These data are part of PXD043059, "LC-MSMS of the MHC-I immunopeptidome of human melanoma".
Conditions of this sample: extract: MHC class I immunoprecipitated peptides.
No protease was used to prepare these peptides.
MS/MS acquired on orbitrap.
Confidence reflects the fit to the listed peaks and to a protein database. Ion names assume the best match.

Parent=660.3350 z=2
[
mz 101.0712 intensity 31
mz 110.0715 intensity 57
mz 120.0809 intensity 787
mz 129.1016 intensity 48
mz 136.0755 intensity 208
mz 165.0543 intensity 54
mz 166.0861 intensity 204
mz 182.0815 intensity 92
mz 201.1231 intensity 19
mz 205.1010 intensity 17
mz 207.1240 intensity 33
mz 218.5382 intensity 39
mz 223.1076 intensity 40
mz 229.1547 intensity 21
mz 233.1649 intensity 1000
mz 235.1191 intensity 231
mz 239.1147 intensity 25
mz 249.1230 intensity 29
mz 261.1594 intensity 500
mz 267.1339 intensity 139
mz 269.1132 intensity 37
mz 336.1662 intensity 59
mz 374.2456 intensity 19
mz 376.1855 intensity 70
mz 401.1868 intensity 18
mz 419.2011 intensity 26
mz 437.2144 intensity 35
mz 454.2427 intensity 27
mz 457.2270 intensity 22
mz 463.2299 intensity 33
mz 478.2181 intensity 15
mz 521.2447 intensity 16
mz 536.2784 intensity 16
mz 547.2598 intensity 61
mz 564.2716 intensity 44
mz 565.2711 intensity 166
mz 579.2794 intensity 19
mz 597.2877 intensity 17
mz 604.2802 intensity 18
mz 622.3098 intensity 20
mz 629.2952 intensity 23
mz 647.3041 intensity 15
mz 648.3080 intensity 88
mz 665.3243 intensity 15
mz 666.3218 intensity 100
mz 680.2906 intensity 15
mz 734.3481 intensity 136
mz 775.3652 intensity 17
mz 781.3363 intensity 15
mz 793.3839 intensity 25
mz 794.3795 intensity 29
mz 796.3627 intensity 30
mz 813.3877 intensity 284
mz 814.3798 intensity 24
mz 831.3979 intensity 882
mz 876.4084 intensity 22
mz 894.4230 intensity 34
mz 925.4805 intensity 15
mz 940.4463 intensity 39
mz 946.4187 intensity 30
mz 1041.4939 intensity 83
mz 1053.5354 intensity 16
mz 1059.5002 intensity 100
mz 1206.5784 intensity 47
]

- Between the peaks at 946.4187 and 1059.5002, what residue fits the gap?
  The observed gap, 113.0815, agrees with the residue mass of leucine or isoleucine (L/I), 113.0841.

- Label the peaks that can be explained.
  166.0861 y1 | 267.1339 y2 | 597.2877 y5 | 734.3481 y6 | 831.3979 y7 | 946.4187 y8 | 1059.5002 y9 | 1206.5784 y10 | 261.1594 b2 | 374.2456 b3 | 925.4805 b8 | 1053.5354 b9 | 249.1230 y2-H2O | 579.2794 y5-H2O | 813.3877 y7-H2O | 814.3798 y7-NH3 | 1041.4939 y9-H2O | 233.1649 a2 | 207.1240 PH-CO internal | 235.1191 PH internal | 239.1147 HT internal | 336.1662 PHT internal | 376.1855 FLD internal | 437.2144 PHTT internal | 463.2299 LDPH internal | 565.2711 PHTTQ internal | 666.3218 PHTTQT internal | 101.0712 immonium Q | 110.0715 immonium H | 120.0809 immonium F

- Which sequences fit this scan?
  1. IFLDPHTTQTF: confident

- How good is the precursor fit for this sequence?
  Compared with the calculated m/z (660.3352), the error amounts to -0.2 ppm.

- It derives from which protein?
  Cysteine protease ATG4A (ATG4A, Q8WYN0), residues 276 to 286.